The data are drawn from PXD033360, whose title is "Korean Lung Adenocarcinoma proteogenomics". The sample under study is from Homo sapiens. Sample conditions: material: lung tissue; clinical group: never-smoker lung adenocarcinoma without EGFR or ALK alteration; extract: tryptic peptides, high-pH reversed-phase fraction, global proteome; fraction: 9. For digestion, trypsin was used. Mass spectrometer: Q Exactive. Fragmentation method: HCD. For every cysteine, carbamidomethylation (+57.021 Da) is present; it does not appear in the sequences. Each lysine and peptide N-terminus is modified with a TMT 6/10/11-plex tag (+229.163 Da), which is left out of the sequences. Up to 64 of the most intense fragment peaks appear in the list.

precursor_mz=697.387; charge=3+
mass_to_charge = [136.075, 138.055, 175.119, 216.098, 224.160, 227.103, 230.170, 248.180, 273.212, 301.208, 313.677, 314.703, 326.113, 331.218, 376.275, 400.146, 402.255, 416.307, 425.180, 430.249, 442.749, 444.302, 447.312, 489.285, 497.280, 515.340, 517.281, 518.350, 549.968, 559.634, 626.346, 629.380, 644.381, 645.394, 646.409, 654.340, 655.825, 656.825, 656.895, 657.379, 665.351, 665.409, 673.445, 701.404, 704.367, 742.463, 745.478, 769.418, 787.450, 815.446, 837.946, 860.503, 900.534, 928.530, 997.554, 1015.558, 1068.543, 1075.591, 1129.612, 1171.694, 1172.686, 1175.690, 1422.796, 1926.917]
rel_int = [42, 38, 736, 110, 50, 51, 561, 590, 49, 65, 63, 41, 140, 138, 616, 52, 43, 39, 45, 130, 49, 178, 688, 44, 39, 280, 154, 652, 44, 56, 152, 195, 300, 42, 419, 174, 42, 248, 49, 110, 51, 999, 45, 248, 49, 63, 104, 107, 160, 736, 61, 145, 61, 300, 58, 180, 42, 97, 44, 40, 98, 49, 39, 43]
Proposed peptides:
1) TIAQ[+0.9840]GNLSNTDVQAAK (confidence 99%)
Modified residues: deamidation on Q4 | Chemical formula: C83[13C]8H154N22[15N]2O31 | Calculated mass: 2089.1421 Da | Explained intensity: 56% | Protein: Cytochrome b-c1 complex subunit 2, mitochondrial (UQCRC2, P22695) | Protein positions: 360-375 | Taxon: Homo sapiens | Order taken from the database: none
Fragment matches: 216.098 (int NT) | 224.160 (y(2)^2+) | 230.170 (cleaved tag) | 331.218 (b(1)) | 376.275 (y(1)) | 416.307 (a(2)) | 444.302 (b(2)) | 447.312 (y(2)) | 515.340 (b(3)) | 518.350 (y(3)) | 629.380 (y(4)-17) | 644.381 (b(4)) | 646.409 (y(4)) | 701.404 (b(5)) | 745.478 (y(5)) | 787.450 (a(6)) | 815.446 (b(6)) | 860.503 (y(6)) | 900.534 (a(7)) | 928.530 (b(7)) | 997.554 (b(8)-18) | 1015.558 (b(8)) | 1075.591 (y(8)) | 1129.612 (b(9))